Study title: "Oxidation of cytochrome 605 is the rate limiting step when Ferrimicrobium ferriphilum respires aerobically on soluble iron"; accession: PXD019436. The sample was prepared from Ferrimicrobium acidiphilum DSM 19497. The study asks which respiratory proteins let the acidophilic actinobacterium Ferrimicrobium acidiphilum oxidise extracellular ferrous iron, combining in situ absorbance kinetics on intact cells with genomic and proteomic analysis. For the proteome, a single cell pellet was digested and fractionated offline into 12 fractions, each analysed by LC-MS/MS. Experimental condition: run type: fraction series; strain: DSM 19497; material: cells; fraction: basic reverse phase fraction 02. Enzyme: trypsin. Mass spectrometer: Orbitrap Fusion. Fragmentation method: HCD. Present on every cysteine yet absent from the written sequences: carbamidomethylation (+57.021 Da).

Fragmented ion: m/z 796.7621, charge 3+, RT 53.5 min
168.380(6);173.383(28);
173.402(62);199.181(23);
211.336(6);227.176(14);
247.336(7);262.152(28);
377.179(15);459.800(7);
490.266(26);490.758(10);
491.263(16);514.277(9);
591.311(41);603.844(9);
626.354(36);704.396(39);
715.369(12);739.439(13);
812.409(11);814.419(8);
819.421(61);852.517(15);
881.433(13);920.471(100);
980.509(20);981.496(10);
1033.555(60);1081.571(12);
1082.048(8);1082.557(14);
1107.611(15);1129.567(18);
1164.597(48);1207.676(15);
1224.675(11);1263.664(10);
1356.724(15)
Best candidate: LLPSSQLIGESVMLTDLTLDSR
Probability: 0.99
Modifications: none | Molecular formula: C103H178N26O36S | Error: +1.1 ppm | Share of listed intensity explained: 65% | Bond coverage: 14 of 21 | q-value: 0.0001 | Source protein: UDP-N-acetylmuramyl-tripeptide synthetase (murE1, A0A0D8FYN7) | Stretches of unproven order: P3-Q6, G9-S11, S21-R22
Peak identities:
* 262.152 = y2
* 377.179 = y3
* 490.266 = y4
* 591.311 = y5
* 704.396 = y6
* 819.421 = y7
* 920.471 = y8
* 1033.555 = y9
* 1164.597 = y10
* 1263.664 = y11
* 227.176 = b2
* 626.354 = b6
* 739.439 = b7
* 852.517 = b8
* 980.509 = y18-H2O++
* 1107.611 = b11-H2O
* 199.181 = a2